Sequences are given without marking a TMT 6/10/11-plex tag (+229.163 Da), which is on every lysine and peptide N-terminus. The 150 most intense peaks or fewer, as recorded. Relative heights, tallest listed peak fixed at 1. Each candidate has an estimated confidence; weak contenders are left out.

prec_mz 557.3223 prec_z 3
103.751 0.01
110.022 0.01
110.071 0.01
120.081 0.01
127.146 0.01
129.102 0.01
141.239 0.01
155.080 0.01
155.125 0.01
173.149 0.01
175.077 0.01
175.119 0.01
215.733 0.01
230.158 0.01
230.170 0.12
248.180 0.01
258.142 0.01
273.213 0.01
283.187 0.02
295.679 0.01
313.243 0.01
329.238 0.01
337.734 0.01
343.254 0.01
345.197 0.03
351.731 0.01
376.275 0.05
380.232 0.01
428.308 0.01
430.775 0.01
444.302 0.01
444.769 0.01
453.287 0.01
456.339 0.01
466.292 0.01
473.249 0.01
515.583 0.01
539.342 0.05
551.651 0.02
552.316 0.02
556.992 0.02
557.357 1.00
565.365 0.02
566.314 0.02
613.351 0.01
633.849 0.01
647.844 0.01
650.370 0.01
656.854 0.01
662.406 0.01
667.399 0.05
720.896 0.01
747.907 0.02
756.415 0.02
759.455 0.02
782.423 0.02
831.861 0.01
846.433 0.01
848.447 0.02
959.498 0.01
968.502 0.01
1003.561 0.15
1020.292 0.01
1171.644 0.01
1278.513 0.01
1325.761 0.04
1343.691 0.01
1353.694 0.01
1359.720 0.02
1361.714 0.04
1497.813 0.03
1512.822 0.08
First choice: DKWDQYK
Confidence: 0.99
Formula: C69[13C]12H123N14[15N]3O20
Theoretical neutral mass: 1668.9444 Da
Precursor error: +0.4 ppm
Intensity explained: 26%
Bond coverage: 6 of 6
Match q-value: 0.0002
Protein's organism: Canis lupus
Stretches of unproven order: none
Ion assignments: y1 376.275; y2 539.342; y3 667.399; y4 782.423; y5 968.502; y6 1325.761; b1 345.197; b2^2 351.731; b3^2 444.769; b4 1003.561; b5^2 566.314; b6^2 647.844; y3-NH3 650.370; parent-NH3^3 551.651; intact tag 230.170

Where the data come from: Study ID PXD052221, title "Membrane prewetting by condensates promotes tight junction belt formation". Taxon: Canis lupus familiaris. APEX2 biotin-phenol labelling, SP3 digestion with trypsin, TMT10plex labelling, high-pH fractionation into 6 fractions, nanoLC on Orbitrap Fusion Lumos, data-dependent acquisition. The sample: strain: MDCK-II. Digestion protease: trypsin. Analysis was carried out on Orbitrap Fusion Lumos.